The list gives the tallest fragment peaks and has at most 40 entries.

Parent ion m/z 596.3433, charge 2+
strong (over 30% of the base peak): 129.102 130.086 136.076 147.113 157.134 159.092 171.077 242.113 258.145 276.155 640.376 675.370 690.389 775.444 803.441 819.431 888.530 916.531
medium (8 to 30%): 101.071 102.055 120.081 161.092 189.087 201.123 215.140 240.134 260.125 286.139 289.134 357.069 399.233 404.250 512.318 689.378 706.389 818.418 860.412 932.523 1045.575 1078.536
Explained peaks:
ion	m/z
y1	147.113
y2	276.155
b3	399.233
b4	512.318
b5	640.376
b6	803.441
b7	916.531
b8	1045.575
y1-H2O	129.102
y1-NH3	130.086
y2-H2O	258.145
a6	775.444
a7	888.530
immonium Q	101.071
immonium E	102.055
immonium Y	136.076
Plausible peptides:
1) RLELQYIEK | 99%
Mods: none | Theoretical neutral mass: 1190.6659 Da | Cleavages seen: 6 of 8 | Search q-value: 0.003 | Protein: Calpain catalytic domain-containing protein (CHLRE_17g728300v5, A0A2K3CQR8) | Residues: 608-616 | Protein's organism: Chlamydomonas reinhardtii

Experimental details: Sampled organism(s): Chlamydomonas reinhardtii. Conditions of this sample: strain: 21gr (CC-1690, mt+); genotype: wild type; material: cilia. Proteins were digested with trypsin. Fragment spectra were generated by HCD and measured on Q Exactive HF.